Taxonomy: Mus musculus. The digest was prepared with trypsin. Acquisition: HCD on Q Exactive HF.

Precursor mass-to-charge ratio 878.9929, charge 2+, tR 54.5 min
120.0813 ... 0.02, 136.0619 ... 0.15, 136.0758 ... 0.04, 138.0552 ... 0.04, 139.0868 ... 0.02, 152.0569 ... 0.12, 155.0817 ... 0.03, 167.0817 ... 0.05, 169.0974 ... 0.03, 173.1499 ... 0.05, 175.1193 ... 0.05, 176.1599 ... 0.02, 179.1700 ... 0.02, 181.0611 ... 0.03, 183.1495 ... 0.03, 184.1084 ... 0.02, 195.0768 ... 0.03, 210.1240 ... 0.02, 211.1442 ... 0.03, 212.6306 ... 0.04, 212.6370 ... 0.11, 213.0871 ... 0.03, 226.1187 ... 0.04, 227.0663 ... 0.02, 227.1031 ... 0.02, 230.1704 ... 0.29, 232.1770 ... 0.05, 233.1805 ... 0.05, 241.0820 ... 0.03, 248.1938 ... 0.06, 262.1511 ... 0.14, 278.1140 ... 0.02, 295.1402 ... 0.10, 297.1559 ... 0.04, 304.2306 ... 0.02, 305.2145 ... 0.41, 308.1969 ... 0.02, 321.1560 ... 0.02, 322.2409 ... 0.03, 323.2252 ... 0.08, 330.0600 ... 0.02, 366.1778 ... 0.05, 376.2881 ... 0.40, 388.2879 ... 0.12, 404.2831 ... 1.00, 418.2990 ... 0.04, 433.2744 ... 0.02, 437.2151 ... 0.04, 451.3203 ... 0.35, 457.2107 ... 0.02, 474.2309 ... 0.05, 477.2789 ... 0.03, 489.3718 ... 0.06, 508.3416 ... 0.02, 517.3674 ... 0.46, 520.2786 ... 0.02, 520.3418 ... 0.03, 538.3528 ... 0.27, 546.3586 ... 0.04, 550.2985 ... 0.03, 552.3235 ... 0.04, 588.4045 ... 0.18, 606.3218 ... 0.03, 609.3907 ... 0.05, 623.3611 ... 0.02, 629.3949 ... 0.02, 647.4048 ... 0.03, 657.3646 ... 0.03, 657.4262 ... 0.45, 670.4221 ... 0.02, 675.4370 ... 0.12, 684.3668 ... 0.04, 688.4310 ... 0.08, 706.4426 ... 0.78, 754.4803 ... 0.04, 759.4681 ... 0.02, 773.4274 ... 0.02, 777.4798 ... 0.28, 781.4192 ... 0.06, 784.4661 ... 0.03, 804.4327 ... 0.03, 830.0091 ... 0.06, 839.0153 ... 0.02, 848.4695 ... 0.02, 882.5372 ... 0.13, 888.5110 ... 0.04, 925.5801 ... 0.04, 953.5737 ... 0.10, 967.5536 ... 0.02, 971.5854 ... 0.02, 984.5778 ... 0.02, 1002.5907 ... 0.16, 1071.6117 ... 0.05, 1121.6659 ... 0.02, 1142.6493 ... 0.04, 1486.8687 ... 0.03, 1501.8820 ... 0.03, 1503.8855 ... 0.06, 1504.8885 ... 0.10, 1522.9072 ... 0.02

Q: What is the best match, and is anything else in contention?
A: [TMTpro]-VIAS[Phospho]PQAPASK[TMTpro] (confidence 0.90)

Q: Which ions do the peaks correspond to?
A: b1+ (404.2831) | y4+ (706.4426) | b2+ (517.3674) | b4-H3PO4+ (657.4262) | intact tag (305.2145) | a1+ (376.2881) | y1+ (451.3203) | y5+ (777.4798) | y2+ (538.3528) | b3+ (588.4045) | y7+ (1002.5907) | b6-H3PO4+ (882.5372) | b7-H3PO4+ (953.5737) | y4-H2O+ (688.4310) | prec-H3PO4++ (830.0091) | a2+ (489.3718) | y3+ (609.3907) | y8-H3PO4+ (1071.6117) | y9-H3PO4+ (1142.6493) | int PQ (226.1187) | y6-NH3+ (888.5110) | int PQA (297.1559) | b5-H3PO4+ (754.4803) | int AP (169.0974) | y2-H2O+ (520.3418) | y5-H2O+ (759.4681) | b9-H3PO4+ (1121.6659) | y7-H2O+ (984.5778)

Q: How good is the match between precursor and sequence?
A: We calculate m/z 878.9963, so the error is -3.9 ppm.

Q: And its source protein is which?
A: Coiled-coil domain-containing protein 86 (Ccdc86, Q9JJ89), residues 280 to 290.

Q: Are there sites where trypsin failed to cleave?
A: No, none.

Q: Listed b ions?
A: b1, b2 and b3.